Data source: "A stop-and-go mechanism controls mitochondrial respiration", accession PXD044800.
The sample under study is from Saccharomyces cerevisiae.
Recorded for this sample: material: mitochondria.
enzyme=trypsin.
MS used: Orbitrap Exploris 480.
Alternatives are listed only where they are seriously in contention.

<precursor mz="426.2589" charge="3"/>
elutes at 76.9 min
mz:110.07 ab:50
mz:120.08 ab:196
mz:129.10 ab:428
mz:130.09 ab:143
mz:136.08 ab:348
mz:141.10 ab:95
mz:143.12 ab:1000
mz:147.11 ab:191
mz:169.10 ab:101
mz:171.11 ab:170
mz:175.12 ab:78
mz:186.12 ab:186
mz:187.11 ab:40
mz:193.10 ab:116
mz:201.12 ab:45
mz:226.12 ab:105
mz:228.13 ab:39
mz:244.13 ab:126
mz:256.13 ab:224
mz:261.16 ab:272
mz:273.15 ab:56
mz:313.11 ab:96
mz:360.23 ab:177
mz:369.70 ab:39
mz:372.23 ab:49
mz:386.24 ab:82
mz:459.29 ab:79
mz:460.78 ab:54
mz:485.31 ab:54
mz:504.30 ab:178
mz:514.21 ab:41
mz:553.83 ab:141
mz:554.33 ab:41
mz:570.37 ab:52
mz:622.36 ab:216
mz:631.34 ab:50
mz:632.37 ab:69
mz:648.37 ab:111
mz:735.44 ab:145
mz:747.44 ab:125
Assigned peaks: 147.11 y(1), 261.16 y(2), 360.23 y(3), 459.29 y(4), 622.36 y(5), 735.44 y(6), 460.78 y(7)^2, 504.30 y(8)^2, 553.83 y(9)^2, 171.11 b(2), 129.10 y(1)-H2O, 130.09 y(1)-NH3, 244.13 y(2)-NH3, 143.12 a(2), 169.10 int. VS-H2O, 187.11 int. VS, 273.15 int. SK(+57.02), 372.23 int. VSK(+57.02), 386.24 int. SK(+57.02)I, 485.31 int. LVSK(+57.02), 136.08 imm. Y
Interpretation: GLVSK(+57.02)IYVVNK - 75%